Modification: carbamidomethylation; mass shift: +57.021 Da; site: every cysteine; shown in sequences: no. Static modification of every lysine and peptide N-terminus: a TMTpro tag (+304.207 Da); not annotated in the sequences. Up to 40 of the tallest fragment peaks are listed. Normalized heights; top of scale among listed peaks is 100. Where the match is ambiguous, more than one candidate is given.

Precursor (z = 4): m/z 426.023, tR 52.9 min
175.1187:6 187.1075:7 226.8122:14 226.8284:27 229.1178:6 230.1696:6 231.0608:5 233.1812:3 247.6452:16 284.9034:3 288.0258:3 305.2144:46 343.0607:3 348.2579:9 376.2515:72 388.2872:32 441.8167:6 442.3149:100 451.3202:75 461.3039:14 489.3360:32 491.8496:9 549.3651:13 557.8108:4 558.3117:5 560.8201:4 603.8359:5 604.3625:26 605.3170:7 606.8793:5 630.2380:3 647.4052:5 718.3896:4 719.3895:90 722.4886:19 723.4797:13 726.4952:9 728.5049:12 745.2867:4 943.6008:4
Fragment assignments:
mz,ion
229.1178,LD internal
231.0608,DD internal
305.2144,whole tag
348.2579,a1
376.2515,b1
442.3149,y2^2
451.3202,y1
489.3360,b2
491.8496,y3^2
549.3651,y4^2
604.3625,b3
606.8793,y5^2
647.4052,DVK internal
719.3895,b4
Proposed peptide: ALDDVKK (99%)
PTMs: only the fixed ones
Elemental formula: C58[13C]21H136N12[15N]6O21
Share of listed intensity explained: 68%
Bonds covered: 6 of 6
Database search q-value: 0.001

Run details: Digestion was done with trypsin. Instrument used: Orbitrap Fusion Lumos.